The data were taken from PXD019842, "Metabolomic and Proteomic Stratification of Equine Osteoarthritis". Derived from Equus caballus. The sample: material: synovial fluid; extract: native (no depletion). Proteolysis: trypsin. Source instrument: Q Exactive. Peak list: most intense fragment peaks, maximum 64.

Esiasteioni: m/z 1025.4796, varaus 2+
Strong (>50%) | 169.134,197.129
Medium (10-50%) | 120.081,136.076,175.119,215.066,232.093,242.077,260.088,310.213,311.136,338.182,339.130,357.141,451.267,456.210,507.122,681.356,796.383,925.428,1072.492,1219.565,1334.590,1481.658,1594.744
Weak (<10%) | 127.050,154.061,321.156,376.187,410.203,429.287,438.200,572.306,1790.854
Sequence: (+57.02)-DSPVLFDFFEDTELYR (leaning, 65%); else D(+57.02)SPVLFDFFEDTELYR (doubtful, 5%); else something unlisted (doubtful, 30%)
The peaks do not settle the modification site.
Measured neutral mass: 2048.945 Da
Fragment matches, assuming the first: {"imm(F)": 120.081, "imm(Y)": 136.076, "int PV-CO": 169.134, "y1": 175.119, "int PV": 197.129, "a2": 232.093, "b2-H2O": 242.077, "b2": 260.088, "int PVL": 310.213, "y2-NH3": 321.156, "y2": 338.182, "b3-H2O": 339.130, "b3": 357.141, "int LFD": 376.187, "b4-H2O": 438.200, "y3": 451.267, "b4": 456.210, "int PVLFD": 572.306, "y5": 681.356, "y6": 796.383, "y7": 925.428, "y8": 1072.492, "y9": 1219.565, "y10": 1334.590, "y11": 1481.658, "y12": 1594.744, "y14": 1790.854}